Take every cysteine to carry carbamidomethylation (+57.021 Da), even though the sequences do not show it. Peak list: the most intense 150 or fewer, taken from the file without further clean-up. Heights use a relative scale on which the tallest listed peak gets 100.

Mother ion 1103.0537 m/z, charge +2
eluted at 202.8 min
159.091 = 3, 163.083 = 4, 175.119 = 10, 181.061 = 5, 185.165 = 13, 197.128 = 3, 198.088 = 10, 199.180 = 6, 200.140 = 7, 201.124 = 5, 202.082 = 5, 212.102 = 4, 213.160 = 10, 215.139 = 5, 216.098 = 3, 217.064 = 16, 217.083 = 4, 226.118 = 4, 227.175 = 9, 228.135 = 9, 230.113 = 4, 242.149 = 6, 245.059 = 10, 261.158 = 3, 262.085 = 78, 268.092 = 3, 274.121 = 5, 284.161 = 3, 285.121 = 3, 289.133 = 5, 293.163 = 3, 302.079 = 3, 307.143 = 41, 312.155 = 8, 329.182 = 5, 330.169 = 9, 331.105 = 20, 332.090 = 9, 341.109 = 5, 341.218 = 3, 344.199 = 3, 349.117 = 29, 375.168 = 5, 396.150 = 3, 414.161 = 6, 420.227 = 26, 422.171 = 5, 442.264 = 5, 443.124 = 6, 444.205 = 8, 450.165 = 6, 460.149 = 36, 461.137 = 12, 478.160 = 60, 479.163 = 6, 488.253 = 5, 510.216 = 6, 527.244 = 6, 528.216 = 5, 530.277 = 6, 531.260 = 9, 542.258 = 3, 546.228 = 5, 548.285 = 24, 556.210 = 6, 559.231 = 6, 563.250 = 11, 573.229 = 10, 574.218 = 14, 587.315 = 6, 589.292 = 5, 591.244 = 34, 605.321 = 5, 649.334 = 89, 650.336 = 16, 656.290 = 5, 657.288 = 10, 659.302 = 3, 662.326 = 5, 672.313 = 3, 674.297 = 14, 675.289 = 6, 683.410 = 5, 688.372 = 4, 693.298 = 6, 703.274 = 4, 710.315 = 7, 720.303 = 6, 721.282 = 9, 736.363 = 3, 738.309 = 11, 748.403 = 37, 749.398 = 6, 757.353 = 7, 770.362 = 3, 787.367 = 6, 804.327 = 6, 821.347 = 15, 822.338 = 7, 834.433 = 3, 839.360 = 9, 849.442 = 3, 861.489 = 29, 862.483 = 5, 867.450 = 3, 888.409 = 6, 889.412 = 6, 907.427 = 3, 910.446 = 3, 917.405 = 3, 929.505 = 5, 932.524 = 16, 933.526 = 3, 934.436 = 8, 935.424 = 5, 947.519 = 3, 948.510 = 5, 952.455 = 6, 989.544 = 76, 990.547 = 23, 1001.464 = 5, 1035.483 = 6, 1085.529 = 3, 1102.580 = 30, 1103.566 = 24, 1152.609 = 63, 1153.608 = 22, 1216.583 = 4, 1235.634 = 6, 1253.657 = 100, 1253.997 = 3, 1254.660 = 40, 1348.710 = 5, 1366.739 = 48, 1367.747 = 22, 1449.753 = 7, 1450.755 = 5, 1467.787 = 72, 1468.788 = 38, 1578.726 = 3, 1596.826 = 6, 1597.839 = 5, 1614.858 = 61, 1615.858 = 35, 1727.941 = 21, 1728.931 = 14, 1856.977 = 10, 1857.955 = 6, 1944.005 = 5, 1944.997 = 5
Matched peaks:
ion	m/z
internal-LV-CO	185.17
internal-TL-H2O	197.13
b2-CH4SO	198.09
internal-VT	201.12
internal-NS	202.08
internal-TQ-H2O	212.10
internal-LV	213.16
internal-TL	215.14
internal-SE	217.08
internal-TQ	230.11
internal-QL	242.15
b2-NH3	245.06
internal-LF	261.16
b2	262.09
internal-LC	274.12
b3-CH4SO	285.12
y2-H2O	289.13
y2	307.14
internal-VTQ	329.18
b3-H2O	331.11
b3-NH3	332.09
internal-GALV	341.22
b3	349.12
b4-CH4SO	414.16
y3	420.23
internal-LVTQ	442.26
a4	450.17
b4-H2O	460.15
b4-NH3	461.14
b4	478.16
b4 M+1	479.16
b5-CH4SO	527.24
y4-H2O	530.28
y4-NH3	531.26
y4	548.29
a5	563.25
b5-H2O	573.23
b5-NH3	574.22
b5	591.24
y5	649.33
y5 M+1	650.34
a6	710.32
b6-H2O	720.30
b6-NH3	721.28
b6	738.31
y6	748.40
b7-H2O	821.35
b7-NH3	822.34
b7	839.36
y7	861.49
y8	932.52
y8 M+1	933.53
b8-H2O	934.44
b8-NH3	935.42
y9	989.54
y9 M+1	990.55
b9-H2O	1035.48
y10	1152.61
y10 M+1	1153.61
y11-H2O	1235.63
y11	1253.66
y11 M+1	1254.66
y12	1366.74
y12 M+1	1367.75
y13	1467.79
y13 M+1	1468.79
y14	1614.86
y14 M+1	1615.86
y15	1727.94
y15 M+1	1728.93
y16	1856.98
y17	1944.01
y17 M+1	1945.00
Likeliest peptide: M(+15.99)NSELFTLTYGALVTQLCK
Match probability: 0.99
Modifications: oxidation on M1; Theoretical neutral mass: 2204.0857 Da; Mass error: +3.2 ppm; Matched intensity: 77%; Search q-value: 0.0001; Measured neutral mass: 2204.093 Da

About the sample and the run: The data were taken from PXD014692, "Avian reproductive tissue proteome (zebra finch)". The sample originates from Taeniopygia guttata. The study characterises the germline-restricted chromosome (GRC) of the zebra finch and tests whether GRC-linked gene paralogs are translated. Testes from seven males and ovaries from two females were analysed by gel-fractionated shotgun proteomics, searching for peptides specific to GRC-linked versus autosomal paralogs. Sample conditions: run type: fraction series; extract: RIPA buffer protein extract, SDS-PAGE in-gel tryptic digest. Digest: trypsin. Instrument: Q Exactive, HCD.